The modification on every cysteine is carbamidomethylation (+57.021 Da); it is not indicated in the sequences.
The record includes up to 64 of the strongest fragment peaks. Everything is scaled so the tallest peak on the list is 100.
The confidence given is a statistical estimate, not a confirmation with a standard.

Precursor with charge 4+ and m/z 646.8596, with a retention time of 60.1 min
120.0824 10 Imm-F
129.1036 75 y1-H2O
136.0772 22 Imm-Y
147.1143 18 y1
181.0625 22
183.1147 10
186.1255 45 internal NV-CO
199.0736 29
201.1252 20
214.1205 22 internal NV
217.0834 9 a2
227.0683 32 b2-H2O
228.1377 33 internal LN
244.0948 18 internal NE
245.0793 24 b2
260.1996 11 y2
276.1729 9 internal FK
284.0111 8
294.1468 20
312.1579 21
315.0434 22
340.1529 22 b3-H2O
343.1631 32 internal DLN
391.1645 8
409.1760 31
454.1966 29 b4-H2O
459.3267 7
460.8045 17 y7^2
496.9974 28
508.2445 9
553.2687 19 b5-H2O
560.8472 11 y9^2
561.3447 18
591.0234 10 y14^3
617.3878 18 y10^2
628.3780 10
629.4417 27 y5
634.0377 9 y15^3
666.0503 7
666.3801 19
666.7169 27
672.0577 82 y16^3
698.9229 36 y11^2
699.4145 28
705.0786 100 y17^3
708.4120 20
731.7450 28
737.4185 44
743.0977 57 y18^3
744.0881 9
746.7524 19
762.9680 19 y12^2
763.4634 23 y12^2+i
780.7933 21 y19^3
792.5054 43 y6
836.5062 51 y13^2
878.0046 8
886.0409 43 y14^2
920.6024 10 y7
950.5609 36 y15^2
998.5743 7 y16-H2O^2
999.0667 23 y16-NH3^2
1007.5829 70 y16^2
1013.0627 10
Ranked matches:
1) EDLNVNEVFKYLAEKYLQKLK - 0.99
Theoretical neutral mass: 2583.3948 Da
Error: +5.6 ppm
Bonds covered: 16 of 20
Measured neutral mass: 2583.409 Da
Residues the ladder does not order: E1-D2, A13-E14, L17-K19

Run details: The biological material was derived from Homo sapiens. Enzyme used for proteolysis: trypsin. These are HCD spectra.